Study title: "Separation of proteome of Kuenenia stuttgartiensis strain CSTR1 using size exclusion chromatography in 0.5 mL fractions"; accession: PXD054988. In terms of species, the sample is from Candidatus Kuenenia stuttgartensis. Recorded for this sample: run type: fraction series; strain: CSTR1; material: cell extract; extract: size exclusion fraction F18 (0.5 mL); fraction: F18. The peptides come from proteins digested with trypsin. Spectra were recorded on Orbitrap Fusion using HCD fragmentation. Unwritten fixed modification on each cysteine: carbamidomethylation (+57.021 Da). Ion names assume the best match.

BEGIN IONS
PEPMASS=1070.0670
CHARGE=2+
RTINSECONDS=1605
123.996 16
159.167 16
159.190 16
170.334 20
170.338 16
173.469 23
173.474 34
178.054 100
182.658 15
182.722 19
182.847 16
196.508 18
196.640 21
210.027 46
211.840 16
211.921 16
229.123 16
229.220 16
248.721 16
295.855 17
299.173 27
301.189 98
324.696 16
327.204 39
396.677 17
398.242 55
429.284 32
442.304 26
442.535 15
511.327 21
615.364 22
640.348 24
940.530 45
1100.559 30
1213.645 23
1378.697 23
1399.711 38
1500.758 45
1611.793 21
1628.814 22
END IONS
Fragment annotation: 301.189: y(3) +PGK | 429.284: y(4) +K | 615.364: y(5) +W | 940.530: y(8) +PVE | 1100.559: y(9) +C | 1213.645: y(10) +L | 1399.711: y(12) +GE | 1500.758: y(13) +T | 1628.814: y(14) +Q | 327.204: b(3) +VLN | 398.242: b(4) +A | 511.327: b(5) +L | 1611.793: y(14)-NH3 | 299.173: int LNA | 640.348: int PVEWK
Ranking:
- VLNALQTGELCPVEWKPGK (0.99)
Chemical formula: C96H155N25O28S
Calculated monoisotopic mass: 2138.1194 Da
Mass error: +0.0 ppm
Intensity explained: 49%
Bonds covered: 11 of 18
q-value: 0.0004